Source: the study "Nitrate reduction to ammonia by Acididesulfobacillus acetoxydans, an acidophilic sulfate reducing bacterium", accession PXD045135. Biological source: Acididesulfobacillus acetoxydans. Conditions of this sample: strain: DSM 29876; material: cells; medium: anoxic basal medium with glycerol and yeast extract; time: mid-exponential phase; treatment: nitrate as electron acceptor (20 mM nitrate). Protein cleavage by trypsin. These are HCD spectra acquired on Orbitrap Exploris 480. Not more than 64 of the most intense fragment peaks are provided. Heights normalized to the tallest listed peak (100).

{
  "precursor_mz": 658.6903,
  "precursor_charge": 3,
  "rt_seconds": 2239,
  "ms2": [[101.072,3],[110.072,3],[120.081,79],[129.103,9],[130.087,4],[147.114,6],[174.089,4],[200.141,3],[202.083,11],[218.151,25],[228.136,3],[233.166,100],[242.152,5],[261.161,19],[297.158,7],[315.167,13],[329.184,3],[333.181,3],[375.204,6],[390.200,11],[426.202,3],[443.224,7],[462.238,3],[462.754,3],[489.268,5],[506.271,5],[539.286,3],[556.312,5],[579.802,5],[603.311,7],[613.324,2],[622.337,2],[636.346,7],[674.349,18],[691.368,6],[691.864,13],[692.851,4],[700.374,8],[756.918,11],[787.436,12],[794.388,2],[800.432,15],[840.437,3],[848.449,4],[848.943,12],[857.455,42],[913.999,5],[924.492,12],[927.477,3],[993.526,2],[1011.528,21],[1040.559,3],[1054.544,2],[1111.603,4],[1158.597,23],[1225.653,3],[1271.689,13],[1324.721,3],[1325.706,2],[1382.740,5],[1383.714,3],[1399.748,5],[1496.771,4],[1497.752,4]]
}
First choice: FINSLQLFSHLANVGDAK
Probability correct: 99%
Chemical formula: C90H140N24O26
Monoisotopic mass: 1973.0371 Da
Precursor error: +6.1 ppm
Matched intensity: 88%
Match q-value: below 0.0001
Protein: O-succinylhomoserine sulfhydrylase (DEACI_1036, A0A8S0VW37)
Protein's organism: Acididesulfobacillus acetoxydans
Annotated peaks: imm(Q) (101.072), imm(H) (110.072), imm(F) (120.081), y1-H2O (129.103), y1-NH3 (130.087), y1 (147.114), internal-NS-CO (174.089), y2-H2O (200.141), internal-NS (202.083), y2 (218.151), internal-IN (228.136), a2 (233.166), internal-LQ (242.152), b2 (261.161), y3-H2O (315.167), internal-SLQ (329.184), y3 (333.181), b3 (375.204), y4 (390.200), b4 (462.238), y9 2+ (462.754), y5 (489.268), y10 2+ (506.271), y11 2+ (579.802), y6 (603.311), y12 2+ (636.346), y7 (674.349), y13-H2O 2+ (691.368), y13-NH3 2+ (691.864), y13 2+ (700.374), y14 2+ (756.918), y8 (787.436), y15 2+ (800.432), y16-H2O 2+ (848.449), y16-NH3 2+ (848.943), y16 2+ (857.455), y17 2+ (913.999), y9 (924.492), y10-H2O (993.526), y10 (1011.528), y11 (1158.597), y12 (1271.689), y13 (1399.748)